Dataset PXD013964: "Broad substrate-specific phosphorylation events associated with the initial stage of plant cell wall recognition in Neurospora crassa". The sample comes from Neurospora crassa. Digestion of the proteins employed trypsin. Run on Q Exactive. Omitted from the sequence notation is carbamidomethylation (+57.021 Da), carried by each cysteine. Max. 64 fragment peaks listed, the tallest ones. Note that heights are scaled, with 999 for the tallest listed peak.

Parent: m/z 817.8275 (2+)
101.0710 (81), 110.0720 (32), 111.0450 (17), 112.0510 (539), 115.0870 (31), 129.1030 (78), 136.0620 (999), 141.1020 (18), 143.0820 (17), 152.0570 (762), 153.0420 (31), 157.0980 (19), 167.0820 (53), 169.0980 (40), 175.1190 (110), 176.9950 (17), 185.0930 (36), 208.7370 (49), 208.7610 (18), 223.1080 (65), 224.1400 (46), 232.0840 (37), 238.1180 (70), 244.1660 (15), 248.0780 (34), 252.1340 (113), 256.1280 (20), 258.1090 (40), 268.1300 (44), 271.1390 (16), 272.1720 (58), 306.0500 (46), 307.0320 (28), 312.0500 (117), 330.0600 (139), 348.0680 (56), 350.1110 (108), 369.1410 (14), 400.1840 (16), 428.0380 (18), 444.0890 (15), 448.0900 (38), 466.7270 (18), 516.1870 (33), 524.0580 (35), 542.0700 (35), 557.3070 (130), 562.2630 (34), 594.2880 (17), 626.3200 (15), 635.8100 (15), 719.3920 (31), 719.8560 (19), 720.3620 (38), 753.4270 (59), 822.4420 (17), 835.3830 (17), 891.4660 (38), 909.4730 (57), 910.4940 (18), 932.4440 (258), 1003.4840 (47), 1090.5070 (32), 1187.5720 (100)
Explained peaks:
y1+ 175.1190
y5+ 562.2630
y8+ 835.3830
y9+ 932.4440
y9++ 466.7270
y10+ 1003.4840
y11+ 1090.5070
y12+ 1187.5720
y12++ 594.2880
b3+ 448.0900
y13-H3PO4++ 635.8100
b2-H3PO4+ 169.0980
b3-H3PO4+ 350.1110
Possible peptides:
- S(ph)VT(ph)PSAPSSVTNGDR: 99%
Elemental formula: C59H101N19O31P2
Matched intensity: 16%
Bonds covered: 7 of 14
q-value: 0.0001
Protein match: Branchpoint-bridging protein (bbp-1, Q8NIW7)
Protein positions: 34-48
Taxon: Neurospora crassa
Neutral mass: 1633.640 Da
Order not shown by the fragments: S1-T3, S8-V10, T11-D14